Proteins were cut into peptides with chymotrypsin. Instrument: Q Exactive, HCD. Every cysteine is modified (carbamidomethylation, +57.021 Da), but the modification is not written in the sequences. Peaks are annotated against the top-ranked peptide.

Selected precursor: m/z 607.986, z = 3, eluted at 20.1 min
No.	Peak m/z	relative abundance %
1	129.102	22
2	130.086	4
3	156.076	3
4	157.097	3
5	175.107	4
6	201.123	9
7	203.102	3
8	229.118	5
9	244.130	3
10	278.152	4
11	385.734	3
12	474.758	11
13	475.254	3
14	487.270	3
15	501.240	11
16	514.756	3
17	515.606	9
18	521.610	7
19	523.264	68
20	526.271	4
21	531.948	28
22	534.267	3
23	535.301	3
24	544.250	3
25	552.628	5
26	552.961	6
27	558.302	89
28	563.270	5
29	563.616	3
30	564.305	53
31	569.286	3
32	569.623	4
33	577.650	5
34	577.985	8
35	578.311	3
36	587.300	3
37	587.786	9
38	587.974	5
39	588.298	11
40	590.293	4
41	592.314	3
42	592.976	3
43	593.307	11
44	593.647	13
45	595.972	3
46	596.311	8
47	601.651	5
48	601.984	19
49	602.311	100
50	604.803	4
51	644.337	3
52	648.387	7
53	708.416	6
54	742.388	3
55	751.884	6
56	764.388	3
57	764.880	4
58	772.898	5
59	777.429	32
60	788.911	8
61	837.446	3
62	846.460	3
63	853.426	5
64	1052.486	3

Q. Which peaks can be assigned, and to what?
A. a2 201.12, b2 229.12, y2 278.15, b6(2+) 385.73, b8-17(2+) 514.76, b8(2+) 523.26, y12(3+) 531.95, y4 535.30, b9(2+) 587.79, prec-18(3+) 601.98, prec-17(3+) 602.31, y9(2+) 604.80, y5 648.39, b12-17(2+) 764.39, b12(2+) 772.90, y6 777.43, y12-17(2+) 788.91, y13-17(2+) 853.43, y8 1052.49

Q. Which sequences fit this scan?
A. VETKRRCDELTRKM (99%)